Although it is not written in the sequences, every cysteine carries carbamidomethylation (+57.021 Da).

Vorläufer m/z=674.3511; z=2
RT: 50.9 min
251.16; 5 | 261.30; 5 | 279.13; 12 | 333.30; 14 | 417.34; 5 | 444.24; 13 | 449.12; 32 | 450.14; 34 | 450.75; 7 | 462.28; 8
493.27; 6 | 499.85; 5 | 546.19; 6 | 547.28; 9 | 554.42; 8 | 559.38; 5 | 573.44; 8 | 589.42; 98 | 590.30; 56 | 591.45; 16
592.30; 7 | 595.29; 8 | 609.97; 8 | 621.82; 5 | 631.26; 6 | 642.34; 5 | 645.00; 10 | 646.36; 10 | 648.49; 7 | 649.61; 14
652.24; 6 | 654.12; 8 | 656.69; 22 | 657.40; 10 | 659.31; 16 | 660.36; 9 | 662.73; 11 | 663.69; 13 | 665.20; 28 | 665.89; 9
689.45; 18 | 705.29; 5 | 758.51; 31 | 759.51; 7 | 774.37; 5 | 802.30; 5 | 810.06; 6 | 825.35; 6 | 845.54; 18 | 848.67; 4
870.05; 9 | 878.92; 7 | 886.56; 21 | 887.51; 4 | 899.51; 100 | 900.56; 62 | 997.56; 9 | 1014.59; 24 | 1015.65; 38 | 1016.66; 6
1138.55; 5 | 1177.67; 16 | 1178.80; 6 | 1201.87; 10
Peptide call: GLYDPLVQEWK (secure, 99%)
Modified residues: none | Monoisotopic mass: 1346.6871 Da | Share of listed intensity explained: 58% | Bonds covered: 8 of 10
Interpreted peaks:
333.30: y2
444.24: y3-H2O
449.12: b4
450.14: y7 2+
462.28: y3
546.19: b5
573.44: y4-NH3
589.42: y9 2+
659.31: b6
689.45: y5
758.51: b7
759.51: b7 iso1
886.56: b8
887.51: b8 iso1
899.51: y7
900.56: y7 iso1
997.56: b9-H2O or y8-NH3
1014.59: y8
1015.65: b9
1016.66: b9 iso1
1177.67: y9
1178.80: y9 iso1

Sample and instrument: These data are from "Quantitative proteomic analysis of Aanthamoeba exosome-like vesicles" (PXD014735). The sample was taken from Acanthamoeba castellanii. Experimental condition: strain: ATCC 30010; material: extracellular vesicles from culture supernatant; medium: PYG medium (proteose peptone yeast extract glucose); extract: exosome-like vesicle protein, trypsin digest, desalted. Protease used: trypsin. Data were collected with CID fragmentation on LTQ Orbitrap. Fragments were measured at unit resolution, so match them within 0.5 m/z.